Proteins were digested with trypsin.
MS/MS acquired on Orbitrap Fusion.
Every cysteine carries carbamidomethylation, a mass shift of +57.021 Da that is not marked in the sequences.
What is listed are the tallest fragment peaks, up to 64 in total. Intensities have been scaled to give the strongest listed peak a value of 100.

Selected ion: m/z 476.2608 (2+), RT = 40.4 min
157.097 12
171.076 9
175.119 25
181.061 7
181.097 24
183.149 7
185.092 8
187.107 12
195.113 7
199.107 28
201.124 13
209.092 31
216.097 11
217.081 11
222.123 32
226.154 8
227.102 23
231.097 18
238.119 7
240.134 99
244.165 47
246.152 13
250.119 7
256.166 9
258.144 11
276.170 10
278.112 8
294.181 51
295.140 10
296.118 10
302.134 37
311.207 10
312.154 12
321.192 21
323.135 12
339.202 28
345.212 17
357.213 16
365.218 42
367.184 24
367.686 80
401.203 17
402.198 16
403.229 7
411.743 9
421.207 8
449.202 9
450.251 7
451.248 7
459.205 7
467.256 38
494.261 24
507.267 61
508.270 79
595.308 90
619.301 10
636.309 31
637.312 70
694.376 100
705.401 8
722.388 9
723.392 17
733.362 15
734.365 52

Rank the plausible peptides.
EKVTEAFK
Conf.: very high, 99%
Alternative assignments: -

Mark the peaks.
694.376 y6; 240.134 b2-H2O; 595.308 y5; 294.181 y2; 365.218 y3; 467.256 parent-H2O(2+); 302.134 int(TEA); 339.202 b3-H2O; 494.261 y4; 401.203 int(VTEA); 357.213 b3; 258.144 b2; 276.170 y2-H2O; 449.202 int(TEAF); 411.743 y7(2+); 403.229 y7-NH3(2+)
Looks chimeric with: AGSPEGGAFR (2+, m/z 474.73): 175.119 y1; 216.097 b3; 507.267 y5; 636.309 y6; 733.362 y7